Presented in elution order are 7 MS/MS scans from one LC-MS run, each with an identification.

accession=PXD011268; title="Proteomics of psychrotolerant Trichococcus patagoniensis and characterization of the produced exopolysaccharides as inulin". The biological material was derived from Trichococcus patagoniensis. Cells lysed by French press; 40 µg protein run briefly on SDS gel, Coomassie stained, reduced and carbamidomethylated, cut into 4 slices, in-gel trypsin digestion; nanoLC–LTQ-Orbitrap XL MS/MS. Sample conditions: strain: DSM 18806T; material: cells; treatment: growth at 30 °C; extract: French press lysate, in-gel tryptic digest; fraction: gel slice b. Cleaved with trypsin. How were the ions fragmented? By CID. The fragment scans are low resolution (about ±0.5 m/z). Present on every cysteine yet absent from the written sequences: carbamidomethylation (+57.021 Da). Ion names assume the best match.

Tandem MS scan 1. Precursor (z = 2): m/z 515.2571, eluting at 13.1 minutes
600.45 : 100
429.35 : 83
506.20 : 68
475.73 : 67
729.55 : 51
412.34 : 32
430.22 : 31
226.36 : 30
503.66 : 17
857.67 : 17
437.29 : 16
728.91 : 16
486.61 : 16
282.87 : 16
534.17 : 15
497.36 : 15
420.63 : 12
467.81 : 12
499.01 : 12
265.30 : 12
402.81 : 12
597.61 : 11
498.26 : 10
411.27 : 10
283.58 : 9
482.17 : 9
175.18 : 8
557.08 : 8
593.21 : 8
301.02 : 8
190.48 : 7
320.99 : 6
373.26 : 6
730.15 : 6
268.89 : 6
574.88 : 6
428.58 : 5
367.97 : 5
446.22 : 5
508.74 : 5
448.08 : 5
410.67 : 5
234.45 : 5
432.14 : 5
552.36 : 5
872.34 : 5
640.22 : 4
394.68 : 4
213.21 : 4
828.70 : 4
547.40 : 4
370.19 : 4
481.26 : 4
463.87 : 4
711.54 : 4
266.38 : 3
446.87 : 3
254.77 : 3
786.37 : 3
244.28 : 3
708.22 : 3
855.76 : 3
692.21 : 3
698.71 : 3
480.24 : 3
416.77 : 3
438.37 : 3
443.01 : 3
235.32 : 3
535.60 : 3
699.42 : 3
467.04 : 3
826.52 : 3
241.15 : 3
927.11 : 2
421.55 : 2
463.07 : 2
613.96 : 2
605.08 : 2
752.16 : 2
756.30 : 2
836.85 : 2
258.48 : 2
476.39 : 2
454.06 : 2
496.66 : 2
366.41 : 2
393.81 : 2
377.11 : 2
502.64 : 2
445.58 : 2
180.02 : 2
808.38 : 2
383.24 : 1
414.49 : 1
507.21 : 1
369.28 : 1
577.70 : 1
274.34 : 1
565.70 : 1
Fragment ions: 175.18 (y1), 437.29 (y3), 600.45 (y4), 729.55 (y5), 857.67 (y6), 429.35 (y6²⁺), 593.21 (b5), 756.30 (b6), 412.34 (b4-H2O), 506.20 (precursor-H2O²⁺), 438.37 (y3 13C)
Candidate peptides:
  GDKEYYVR (prob. 0.99)

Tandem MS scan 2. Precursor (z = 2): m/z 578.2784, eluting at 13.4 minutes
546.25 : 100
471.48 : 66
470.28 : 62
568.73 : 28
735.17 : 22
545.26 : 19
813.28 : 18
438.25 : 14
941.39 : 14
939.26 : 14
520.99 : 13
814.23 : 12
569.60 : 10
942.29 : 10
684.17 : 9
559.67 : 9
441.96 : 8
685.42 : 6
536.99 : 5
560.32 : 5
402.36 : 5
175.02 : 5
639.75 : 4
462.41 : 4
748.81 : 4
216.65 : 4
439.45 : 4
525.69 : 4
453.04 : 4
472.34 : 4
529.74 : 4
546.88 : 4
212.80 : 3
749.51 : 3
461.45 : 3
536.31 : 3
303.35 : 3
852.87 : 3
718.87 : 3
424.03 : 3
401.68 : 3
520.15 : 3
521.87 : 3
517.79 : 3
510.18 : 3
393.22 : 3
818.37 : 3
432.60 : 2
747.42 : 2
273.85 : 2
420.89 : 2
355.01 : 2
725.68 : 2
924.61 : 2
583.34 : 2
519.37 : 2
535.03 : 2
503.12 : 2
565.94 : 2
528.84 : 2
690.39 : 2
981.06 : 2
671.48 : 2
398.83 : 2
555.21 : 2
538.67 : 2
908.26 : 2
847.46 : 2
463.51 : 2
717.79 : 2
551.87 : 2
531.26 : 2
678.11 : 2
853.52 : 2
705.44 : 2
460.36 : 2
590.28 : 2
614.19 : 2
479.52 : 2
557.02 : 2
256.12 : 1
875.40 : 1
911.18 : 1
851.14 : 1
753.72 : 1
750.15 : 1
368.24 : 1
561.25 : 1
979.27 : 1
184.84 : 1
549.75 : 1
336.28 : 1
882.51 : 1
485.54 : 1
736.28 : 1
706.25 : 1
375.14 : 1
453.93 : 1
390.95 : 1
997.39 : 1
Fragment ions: 175.02 (y1), 735.17 (y6), 939.26 (y8), 470.28 (y8²⁺), 273.85 (b3)
Candidate peptides:
  SEGFGM[+15.9949]EVKR (prob. 0.99)

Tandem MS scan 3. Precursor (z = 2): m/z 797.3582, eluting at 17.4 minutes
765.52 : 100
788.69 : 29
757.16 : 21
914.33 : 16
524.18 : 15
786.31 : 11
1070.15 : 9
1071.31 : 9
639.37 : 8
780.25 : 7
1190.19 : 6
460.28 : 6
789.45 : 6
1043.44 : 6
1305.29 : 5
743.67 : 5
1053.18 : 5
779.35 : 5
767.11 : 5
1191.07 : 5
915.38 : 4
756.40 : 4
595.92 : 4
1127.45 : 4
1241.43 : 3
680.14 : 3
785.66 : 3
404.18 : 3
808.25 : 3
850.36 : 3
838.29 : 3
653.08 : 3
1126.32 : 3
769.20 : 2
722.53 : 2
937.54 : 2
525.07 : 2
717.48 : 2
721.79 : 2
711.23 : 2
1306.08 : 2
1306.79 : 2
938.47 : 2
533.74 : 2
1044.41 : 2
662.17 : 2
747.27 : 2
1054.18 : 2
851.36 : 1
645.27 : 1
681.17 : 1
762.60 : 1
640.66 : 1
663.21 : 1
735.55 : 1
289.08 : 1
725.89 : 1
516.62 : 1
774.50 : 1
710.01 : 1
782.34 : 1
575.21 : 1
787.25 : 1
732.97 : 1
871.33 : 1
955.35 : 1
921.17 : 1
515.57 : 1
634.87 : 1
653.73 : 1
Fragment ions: 524.18 (y4), 639.37 (y5), 786.31 (y6), 914.33 (y7), 1043.44 (y8), 595.92 (y9²⁺), 717.48 (y11²⁺), 404.18 (b3), 680.14 (b5), 808.25 (b6), 1070.15 (b8), 769.20 (y6-NH3), 937.54 (b7-H2O), 780.25 (a6), 525.07 (y4 13C), 681.17 (b5 13C), 787.25 (y6 13C), 915.38 (y7 13C), 1044.41 (y8 13C)
Candidate peptides:
  CKDFEKFDTM[+15.9949]TR (prob. 0.99)

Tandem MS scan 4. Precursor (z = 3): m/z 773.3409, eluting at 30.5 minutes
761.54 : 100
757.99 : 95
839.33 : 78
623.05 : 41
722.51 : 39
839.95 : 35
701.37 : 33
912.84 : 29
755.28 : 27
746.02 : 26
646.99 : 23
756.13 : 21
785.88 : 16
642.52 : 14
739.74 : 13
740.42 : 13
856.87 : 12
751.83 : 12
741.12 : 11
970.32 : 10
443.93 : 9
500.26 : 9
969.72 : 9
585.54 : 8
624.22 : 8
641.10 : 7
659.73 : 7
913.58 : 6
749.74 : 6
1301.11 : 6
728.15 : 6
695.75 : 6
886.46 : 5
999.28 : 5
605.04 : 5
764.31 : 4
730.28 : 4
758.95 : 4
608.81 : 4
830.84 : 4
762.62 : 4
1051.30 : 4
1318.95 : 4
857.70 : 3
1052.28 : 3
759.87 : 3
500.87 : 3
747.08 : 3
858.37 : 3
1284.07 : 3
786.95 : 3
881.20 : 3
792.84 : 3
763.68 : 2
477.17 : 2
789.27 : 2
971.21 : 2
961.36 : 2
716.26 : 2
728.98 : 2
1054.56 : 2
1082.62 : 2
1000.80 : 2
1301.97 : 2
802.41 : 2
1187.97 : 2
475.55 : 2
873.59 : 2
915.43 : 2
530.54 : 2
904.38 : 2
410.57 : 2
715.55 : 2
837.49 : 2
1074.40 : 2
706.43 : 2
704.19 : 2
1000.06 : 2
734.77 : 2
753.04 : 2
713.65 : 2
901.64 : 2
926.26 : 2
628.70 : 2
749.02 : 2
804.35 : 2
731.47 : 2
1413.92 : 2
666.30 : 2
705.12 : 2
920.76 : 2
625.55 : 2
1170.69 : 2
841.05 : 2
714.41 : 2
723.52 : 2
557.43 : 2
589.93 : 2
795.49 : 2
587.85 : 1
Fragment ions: 886.46 (y7), 443.93 (y7²⁺), 500.26 (y8²⁺), 585.54 (y10²⁺), 642.52 (y11²⁺), 722.51 (y12²⁺), 757.99 (y13²⁺), 839.33 (y14²⁺), 912.84 (y15²⁺), 970.32 (y16²⁺), 646.99 (y16³⁺), 701.37 (y17³⁺), 477.17 (b4-NH3), 858.37 (b7-NH3)
Candidate peptides:
  ESYNM[+15.9949]YACNGILFNHESPR (prob. 0.99)

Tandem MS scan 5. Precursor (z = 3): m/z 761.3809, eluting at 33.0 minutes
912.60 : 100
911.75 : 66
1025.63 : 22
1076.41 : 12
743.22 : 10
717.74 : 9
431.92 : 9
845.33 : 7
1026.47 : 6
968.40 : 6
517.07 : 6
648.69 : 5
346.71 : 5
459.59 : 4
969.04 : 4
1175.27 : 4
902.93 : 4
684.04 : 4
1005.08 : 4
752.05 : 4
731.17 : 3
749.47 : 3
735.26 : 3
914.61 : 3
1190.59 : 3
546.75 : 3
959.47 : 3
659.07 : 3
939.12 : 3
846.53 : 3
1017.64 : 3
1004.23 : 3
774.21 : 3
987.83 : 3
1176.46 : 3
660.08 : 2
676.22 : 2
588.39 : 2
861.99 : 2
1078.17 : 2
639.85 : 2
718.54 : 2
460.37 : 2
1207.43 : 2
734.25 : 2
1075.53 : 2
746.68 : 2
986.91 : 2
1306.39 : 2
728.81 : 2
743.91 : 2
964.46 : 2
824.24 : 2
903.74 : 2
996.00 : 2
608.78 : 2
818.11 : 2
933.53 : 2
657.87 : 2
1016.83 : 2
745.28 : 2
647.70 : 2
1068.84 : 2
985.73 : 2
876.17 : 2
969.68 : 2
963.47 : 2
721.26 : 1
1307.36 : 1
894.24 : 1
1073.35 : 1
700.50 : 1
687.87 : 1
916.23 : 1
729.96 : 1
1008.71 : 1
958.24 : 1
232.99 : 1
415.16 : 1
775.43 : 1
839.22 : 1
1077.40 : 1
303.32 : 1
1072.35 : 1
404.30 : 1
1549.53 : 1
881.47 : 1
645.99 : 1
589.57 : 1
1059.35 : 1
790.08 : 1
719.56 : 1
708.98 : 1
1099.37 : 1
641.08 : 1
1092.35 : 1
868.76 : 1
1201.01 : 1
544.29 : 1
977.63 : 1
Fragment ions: 517.07 (y4), 546.75 (y9²⁺), 1207.43 (y10), 1306.39 (y11), 911.75 (y15²⁺), 968.40 (y16²⁺), 1025.63 (y17²⁺), 1076.41 (y18²⁺), 1075.53 (b9), 1190.59 (b10), 902.93 (y15-H2O²⁺), 717.74 (y12²⁺ or y18³⁺), 1307.36 (y11 13C)
Candidate peptides:
  MTNIPQYKVDESLDMIEKK (prob. 0.90)

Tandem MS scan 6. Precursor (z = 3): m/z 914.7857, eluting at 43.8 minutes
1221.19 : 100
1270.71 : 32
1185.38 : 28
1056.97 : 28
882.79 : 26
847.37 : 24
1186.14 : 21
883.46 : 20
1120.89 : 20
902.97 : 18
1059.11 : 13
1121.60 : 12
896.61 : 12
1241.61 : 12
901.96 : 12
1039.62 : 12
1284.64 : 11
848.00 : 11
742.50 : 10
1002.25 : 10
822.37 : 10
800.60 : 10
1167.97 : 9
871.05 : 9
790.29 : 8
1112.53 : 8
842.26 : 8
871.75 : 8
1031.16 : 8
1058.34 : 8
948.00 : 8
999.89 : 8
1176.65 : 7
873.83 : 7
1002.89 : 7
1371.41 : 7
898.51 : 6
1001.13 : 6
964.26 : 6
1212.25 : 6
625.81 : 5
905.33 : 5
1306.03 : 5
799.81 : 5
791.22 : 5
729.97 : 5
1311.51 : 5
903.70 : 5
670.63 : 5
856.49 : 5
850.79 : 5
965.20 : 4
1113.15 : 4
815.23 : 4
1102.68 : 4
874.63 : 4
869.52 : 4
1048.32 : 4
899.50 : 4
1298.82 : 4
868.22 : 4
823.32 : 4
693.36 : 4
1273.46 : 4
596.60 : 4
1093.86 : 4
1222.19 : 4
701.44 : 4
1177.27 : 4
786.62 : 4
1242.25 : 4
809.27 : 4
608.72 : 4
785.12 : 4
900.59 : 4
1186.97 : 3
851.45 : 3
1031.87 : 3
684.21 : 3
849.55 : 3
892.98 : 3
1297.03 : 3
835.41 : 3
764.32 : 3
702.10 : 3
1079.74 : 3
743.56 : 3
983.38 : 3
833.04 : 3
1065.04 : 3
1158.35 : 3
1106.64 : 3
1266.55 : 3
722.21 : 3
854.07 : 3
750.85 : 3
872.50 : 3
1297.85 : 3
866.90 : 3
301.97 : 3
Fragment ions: 1273.46 (y10), 729.97 (y12²⁺), 1056.97 (y19²⁺), 1120.89 (y20²⁺), 1185.38 (y21²⁺), 1221.19 (y22²⁺), 1270.71 (y23²⁺), 815.23 (b8), 1058.34 (b11), 1284.64 (b13), 1002.25 (b19²⁺), 1059.11 (b20²⁺), 1241.61 (b23²⁺), 983.38 (b10-H2O), 847.37 (b17-H2O²⁺ or y23³⁺), 1112.53 (y20-NH3²⁺ or y20-H2O²⁺)
Candidate peptides:
  MAVAEQNAADGLLGKEIEYISYDNK (prob. 0.99)

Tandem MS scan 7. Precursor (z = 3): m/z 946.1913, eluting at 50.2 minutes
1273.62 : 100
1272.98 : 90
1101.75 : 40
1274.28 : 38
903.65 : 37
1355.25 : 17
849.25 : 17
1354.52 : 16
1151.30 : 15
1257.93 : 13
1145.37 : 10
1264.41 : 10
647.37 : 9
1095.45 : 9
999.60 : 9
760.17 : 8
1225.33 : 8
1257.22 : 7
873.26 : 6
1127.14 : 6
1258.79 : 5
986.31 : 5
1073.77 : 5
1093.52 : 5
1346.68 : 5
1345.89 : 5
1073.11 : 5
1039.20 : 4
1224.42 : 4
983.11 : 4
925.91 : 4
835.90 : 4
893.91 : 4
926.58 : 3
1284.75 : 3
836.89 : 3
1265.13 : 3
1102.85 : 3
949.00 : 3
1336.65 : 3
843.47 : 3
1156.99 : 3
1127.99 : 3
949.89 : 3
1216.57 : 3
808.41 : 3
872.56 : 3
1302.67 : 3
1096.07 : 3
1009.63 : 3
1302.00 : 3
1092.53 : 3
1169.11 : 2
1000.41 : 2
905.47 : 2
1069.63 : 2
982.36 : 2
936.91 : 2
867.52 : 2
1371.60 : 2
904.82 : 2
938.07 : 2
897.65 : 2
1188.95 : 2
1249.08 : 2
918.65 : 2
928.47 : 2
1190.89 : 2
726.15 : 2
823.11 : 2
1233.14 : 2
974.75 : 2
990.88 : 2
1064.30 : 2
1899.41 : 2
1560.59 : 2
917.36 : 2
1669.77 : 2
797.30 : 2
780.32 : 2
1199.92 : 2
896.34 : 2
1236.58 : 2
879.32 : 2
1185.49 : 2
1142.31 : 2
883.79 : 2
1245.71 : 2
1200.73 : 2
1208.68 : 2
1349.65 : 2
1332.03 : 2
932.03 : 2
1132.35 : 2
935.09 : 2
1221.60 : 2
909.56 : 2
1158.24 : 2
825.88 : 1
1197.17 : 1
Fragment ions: 647.37 (y6), 835.90 (y15²⁺), 949.00 (y17²⁺), 999.60 (y18²⁺), 1073.11 (y19²⁺), 1151.30 (y21²⁺), 1273.62 (y23²⁺), 849.25 (y23³⁺), 1354.52 (y24²⁺), 903.65 (y24³⁺), 925.91 (b16²⁺), 982.36 (b17²⁺), 1095.45 (b19²⁺), 1145.37 (b20²⁺), 1101.75 (y20²⁺ or y10), 1264.41 (y23-H2O²⁺ or y23-NH3²⁺)
Candidate peptides:
  KYPFVGFTPEREIGNDLLIVSNLSK (prob. 0.90)